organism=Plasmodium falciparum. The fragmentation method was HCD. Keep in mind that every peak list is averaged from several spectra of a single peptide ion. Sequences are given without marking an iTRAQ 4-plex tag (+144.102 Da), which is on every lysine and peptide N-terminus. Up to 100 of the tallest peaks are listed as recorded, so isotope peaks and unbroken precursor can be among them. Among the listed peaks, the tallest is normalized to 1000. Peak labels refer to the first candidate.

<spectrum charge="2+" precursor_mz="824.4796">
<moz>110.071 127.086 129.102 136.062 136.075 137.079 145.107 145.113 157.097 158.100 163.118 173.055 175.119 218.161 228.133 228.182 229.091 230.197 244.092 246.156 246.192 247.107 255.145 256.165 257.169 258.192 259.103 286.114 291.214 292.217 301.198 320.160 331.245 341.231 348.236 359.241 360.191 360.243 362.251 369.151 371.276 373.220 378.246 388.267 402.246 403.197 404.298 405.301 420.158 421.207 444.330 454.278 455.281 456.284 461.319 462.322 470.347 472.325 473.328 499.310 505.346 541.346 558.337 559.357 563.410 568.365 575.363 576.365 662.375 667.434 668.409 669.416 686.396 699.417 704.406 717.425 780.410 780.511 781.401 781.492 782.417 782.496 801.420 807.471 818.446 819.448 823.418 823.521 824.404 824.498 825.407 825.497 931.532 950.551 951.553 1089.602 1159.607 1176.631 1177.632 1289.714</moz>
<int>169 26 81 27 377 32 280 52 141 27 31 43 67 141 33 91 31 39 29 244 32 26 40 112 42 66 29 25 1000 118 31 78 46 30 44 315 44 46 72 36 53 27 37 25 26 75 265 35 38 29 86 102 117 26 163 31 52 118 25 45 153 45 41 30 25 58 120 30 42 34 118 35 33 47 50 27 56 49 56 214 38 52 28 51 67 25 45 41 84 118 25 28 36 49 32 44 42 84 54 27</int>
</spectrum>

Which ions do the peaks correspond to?
145.107 is cleaved tag; 218.161 is a1; 228.133 is LN internal; 244.092 is NE internal; 246.156 is b1; 291.214 is y1; 292.217 is y1 iso1; 331.245 is a2; 341.231 is b2-H2O; 359.241 is b2; 360.243 is b2 iso1; 404.298 is y2; 405.301 is y2 iso1; 444.330 is a3; 461.319 is y3; 462.322 is y3 iso1; 472.325 is b3; 473.328 is b3 iso1; 541.346 is b4-H2O; 558.337 is y4-NH3; 559.357 is b4; 575.363 is y4; 576.365 is y4 iso1; 686.396 is y5-H2O; 699.417 is b6-H2O; 704.406 is y5; 717.425 is b6; 801.420 is y6-NH3; 818.446 is y6; 819.448 is y6 iso1; 931.532 is y7; 1089.602 is y9; 1159.607 is y10-NH3; 1176.631 is y10; 1177.632 is y10 iso1; 1289.714 is y11

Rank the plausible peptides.
TLISGTLNENGIK (secure)

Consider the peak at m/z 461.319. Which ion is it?
The ion y3 accounts for m/z 461.319: the last 3 residues (GIK), charge 1+.